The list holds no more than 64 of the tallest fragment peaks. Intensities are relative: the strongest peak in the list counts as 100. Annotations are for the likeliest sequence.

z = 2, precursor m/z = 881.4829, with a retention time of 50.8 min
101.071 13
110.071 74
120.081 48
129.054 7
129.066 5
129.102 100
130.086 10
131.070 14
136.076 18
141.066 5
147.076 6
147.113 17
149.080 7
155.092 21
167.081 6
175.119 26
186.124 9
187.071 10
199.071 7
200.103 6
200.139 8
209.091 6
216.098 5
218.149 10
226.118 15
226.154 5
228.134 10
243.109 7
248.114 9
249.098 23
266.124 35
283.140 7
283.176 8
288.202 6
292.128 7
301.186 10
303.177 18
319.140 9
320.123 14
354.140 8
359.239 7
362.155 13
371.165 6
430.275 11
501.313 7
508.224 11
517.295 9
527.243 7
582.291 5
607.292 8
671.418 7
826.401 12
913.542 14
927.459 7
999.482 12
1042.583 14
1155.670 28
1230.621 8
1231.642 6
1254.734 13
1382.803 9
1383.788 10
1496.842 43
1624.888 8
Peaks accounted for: immonium Q (101.071) | immonium H (110.071) | y1 (175.119) | b2-H2O (248.114) | b2-NH3 (249.098) | b2 (266.124) | y2 (288.202) | y3 (359.239) | b3-H2O (362.155) | int QNQ (371.165) | y4 (430.275) | b4 (508.224) | b5 (607.292) | y6 (671.418) | y7 (913.542) | y8 (1042.583) | y9 (1155.670) | y10 (1254.734) | y11 (1382.803) | y12 (1496.842) | y13 (1624.888)
Candidate: HQNQVLEK[+114.0317]QLAALR
Probability correct: 0.90
Modified residues: glutarylation on K8 | Theoretical neutral mass: 1760.9533 Da | Cleavages seen: 12 of 13 | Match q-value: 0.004 | From protein: Cingulin (Cgn, A0A5F8MPT6) | Species: Mus musculus | Neutral mass: 1760.951 Da | Residues the ladder does not order: Q9-L10

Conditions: The sample was taken from Mus musculus. Recorded for this sample: strain: Fh1fl/fl cell line; material: cells; genotype: wild type (Fh1 floxed); time: 48 hours culture; extract: RIME immunoprecipitation, on-bead tryptic digest. Enzymatic digestion was performed using trypsin. Mass spectrometer Q Exactive HF, fragmentation HCD.